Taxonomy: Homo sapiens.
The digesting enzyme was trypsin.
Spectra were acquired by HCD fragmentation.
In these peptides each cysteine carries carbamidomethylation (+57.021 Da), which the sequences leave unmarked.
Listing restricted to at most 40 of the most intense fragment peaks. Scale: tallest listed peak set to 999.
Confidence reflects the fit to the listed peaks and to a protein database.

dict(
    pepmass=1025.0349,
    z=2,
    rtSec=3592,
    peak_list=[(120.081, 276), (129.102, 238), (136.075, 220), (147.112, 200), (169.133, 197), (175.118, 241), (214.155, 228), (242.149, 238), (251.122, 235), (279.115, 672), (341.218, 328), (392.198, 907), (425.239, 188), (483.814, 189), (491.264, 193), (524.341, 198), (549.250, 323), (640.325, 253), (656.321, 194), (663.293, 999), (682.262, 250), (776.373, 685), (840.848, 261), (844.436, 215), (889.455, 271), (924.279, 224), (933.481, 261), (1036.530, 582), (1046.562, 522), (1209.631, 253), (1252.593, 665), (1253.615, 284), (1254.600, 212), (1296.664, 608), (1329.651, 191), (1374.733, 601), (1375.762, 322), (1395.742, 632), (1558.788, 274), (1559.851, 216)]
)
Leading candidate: MFLVYVSYLINTTVEEK (confidence 99%)
Modifications: none | Explained intensity: 43% | Cleavages seen: 9 of 16 | Neutral mass: 2048.055 Da | Order taken from the database: M1-F2, I10-E16
Peak annotations: [(147.11, "y1"), (933.48, "y8"), (1046.56, "y9"), (1209.63, "y10"), (1296.66, "y11"), (1395.74, "y12"), (1558.79, "y13"), (279.12, "b2"), (392.20, "b3"), (491.26, "b4"), (129.10, "y1-H2O"), (640.33, "y11-NH3++"), (251.12, "a2"), (341.22, "internal LIN"), (120.08, "immonium F"), (136.08, "immonium Y")]